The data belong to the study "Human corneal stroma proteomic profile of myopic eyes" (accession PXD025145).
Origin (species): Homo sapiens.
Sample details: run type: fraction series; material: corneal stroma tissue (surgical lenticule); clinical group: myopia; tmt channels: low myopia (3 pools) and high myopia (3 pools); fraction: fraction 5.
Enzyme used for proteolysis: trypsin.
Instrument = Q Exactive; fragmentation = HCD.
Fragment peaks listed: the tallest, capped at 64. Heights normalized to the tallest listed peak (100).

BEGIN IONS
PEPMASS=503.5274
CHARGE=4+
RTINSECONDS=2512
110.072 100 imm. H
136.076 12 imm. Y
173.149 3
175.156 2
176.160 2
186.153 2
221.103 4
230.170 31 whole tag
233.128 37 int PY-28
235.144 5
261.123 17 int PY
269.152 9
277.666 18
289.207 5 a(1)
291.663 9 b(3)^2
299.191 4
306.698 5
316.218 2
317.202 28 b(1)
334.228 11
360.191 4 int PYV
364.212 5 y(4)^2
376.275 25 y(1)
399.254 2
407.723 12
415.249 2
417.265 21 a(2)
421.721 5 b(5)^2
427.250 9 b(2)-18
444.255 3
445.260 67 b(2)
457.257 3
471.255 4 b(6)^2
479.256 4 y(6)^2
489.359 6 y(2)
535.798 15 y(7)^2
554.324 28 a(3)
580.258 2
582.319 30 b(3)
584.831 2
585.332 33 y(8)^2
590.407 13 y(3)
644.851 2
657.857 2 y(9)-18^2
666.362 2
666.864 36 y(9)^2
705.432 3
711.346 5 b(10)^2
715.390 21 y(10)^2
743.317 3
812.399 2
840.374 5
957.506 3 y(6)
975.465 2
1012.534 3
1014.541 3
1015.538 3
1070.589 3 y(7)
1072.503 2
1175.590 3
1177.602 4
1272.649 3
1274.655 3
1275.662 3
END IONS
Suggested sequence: [TMT6plex]-SQHPYVLTEDTLK[TMT6plex], carrying a sodium ion in place of a proton (+21.982 Da) at an undetermined site (highly likely, 90%)
From protein: Collagen alpha-3(VI) chain (COL6A3, P12111)